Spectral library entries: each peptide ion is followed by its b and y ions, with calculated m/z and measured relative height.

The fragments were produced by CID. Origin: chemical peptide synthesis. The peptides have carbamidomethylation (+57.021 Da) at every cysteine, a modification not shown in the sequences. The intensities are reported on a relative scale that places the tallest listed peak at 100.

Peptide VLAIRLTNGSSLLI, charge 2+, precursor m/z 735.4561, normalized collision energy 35
  245.186   5 (y2+)
  284.197   2 (b3+)
  358.270   1 (y3+)
  397.281   2 (b4+)
  445.302   3 (y4+)
  469.793   1 (b9++)
  513.309   3 (b10++)
  532.334   3 (y5+)
  537.319   11 (y10++)
  553.382   4 (b5+)
  556.825   10 (b11++)
  589.356   3 (y6+)
  613.367   45 (b12++)
  629.380   4 (y12++)
  666.466   5 (b6+)
  669.909   100 (b13++)
  685.922   5 (y13++)
  703.398   56 (y7+)
  767.514   13 (b7+)
  804.446   2 (y8+)
  881.557   7 (b8+)
  917.530   3 (y9+)
  1025.610   10 (b10+)
  1073.631   3 (y10+)
  1112.642   5 (b11+)
  1225.726   21 (b12+)

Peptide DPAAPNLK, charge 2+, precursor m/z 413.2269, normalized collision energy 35
  147.113   2 (y1+)
  213.087   24 (b2+)
  236.150   2 (y4++)
  284.124   46 (b3+)
  307.187   3 (y6++)
  355.161   80 (b4+)
  374.240   1 (y3+)
  471.293   100 (y4+)
  542.330   51 (y5+)
  613.367   60 (y6+)
  679.341   4 (b7+)

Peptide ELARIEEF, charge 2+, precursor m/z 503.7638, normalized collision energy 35
  166.086   92 (y1+)
  235.640   2 (b4++)
  243.134   9 (b2+)
  295.129   40 (y2+)
  314.171   2 (b3+)
  356.703   5 (b6++)
  382.701   3 (y6++)
  421.224   100 (b7++)
  424.171   25 (y3+)
  439.243   11 (y7++)
  470.272   11 (b4+)
  537.255   14 (y4+)
  583.356   8 (b5+)
  693.357   14 (y5+)
  712.399   26 (b6+)
  764.394   20 (y6+)
  841.441   80 (b7+)
  877.478   2 (y7+)

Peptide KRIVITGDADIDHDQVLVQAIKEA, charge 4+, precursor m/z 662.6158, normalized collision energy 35
  219.098   2 (y2+)
  285.203   2 (b2+)
  305.724   1 (b5++)
  330.190   2 (y6++)
  347.193   9 (y3+)
  356.247   2 (b6++)
  379.724   5 (y7++)
  384.758   1 (b7++)
  398.287   1 (b3+)
  436.266   2 (y8++)
  442.272   8 (b8++)
  450.917   1 (y12+++)
  460.277   13 (y4+)
  477.790   4 (b9++)
  478.928   2 (b13+++)
  485.800   2 (y9++)
  489.260   1 (y13+++)
  497.356   2 (b4+)
  517.271   4 (b14+++)
  531.314   20 (y5+)
  535.304   7 (b10++)
  549.830   2 (y10++)
  559.957   28 (b15+++)
  565.297   2 (y15+++)
  591.846   2 (b11++)
  592.979   44 (b16+++)
  607.343   3 (y11++)
  610.440   8 (b5+)
  627.318   8 (y17+++)
  630.674   29 (b17+++)
  646.325   2 (y18+++)
  649.359   5 (b12++)
  675.872   1 (y12++)
  706.383   18 (b19+++)
  711.488   2 (b6+)
  717.889   4 (b13++)
  730.062   51 (b20+++)
  733.386   2 (y13++)
  758.441   23 (y7+)
  767.757   15 (b21+++)
  768.509   6 (b7+)
  775.402   4 (b14++)
  788.420   4 (y22+++)
  789.928   4 (y14++)
  810.455   13 (b22+++)
  839.431   28 (b15++)
  840.454   7 (y23+++)
  847.441   13 (y15++)
  853.469   64 (b23+++)
  871.525   10 (y8+)
  882.960   4 (y16++)
  883.536   10 (b8+)
  888.966   100 (b16++)
  940.473   2 (y17++)
  945.508   88 (b17++)
  954.573   1 (b9+)
  968.984   7 (y18++)
  970.593   3 (y9+)
  995.042   31 (b18++)
  1019.508   5 (y19++)
  1059.071   2 (b19++)
  1094.590   12 (b20++)
  1151.132   13 (b21++)

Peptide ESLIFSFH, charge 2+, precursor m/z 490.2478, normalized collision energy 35
  217.082   1 (b2+)
  303.145   5 (y2+)
  325.668   2 (y5++)
  330.166   2 (b3+)
  382.211   3 (y6++)
  390.177   34 (y3+)
  425.727   10 (y7++)
  443.250   7 (b4+)
  537.246   100 (y4+)
  590.318   1 (b5+)
  650.330   12 (y5+)
  763.414   4 (y6+)

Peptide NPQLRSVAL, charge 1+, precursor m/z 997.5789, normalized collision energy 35
  340.162   15 (b3+)
  453.246   21 (b4+)
  545.341   19 (y5+)
  609.347   72 (b5+)
  658.425   24 (y6+)
  696.379   23 (b6+)
  786.483   40 (y7+)
  795.447   23 (b7+)
  866.484   100 (b8+)
  883.536   33 (y8+)